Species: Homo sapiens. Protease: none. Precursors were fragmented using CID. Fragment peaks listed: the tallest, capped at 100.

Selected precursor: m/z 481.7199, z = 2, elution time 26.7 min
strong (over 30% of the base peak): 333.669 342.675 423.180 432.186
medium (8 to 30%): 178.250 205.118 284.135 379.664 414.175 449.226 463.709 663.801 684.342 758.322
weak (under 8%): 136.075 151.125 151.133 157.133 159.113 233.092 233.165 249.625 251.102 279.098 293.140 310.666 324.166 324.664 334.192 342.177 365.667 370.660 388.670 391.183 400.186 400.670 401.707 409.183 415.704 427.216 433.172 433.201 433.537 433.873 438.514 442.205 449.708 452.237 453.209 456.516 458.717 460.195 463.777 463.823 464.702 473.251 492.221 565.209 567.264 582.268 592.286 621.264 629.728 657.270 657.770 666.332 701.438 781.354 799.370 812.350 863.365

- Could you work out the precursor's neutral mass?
  Neutral mass: 961.425 Da; formula: (m/z − 1.00728) × 2.

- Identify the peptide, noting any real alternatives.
  YDGREHSV, 98%

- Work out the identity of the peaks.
  423.180	b7++
333.669	y6-H2O++
342.675	y6++
758.322	b6+
379.664	b6++
414.175	b7-H2O++
684.342	y6+
205.118	y2+
666.332	y6-H2O+
279.098	b2+
621.264	b5+
391.183	y7-H2O++
400.186	y7++
799.370	y7+
492.221	b4+
370.660	b6-H2O++
781.354	y7-H2O+
251.102	a2+
342.177	y3+
324.166	y3-H2O+
453.209	y4-H2O+
136.075	imm(Y)

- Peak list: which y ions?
  y2, y3, y6 and y7.

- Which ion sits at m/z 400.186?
  At m/z 400.186 the ion is y7++, which denotes the last 7 residues (DGREHSV), charge 2+.

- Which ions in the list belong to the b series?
  b2, b4, b5, b6 and b7.

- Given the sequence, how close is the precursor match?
  The theoretical m/z is 481.7200, which gives an error of -0.1 ppm.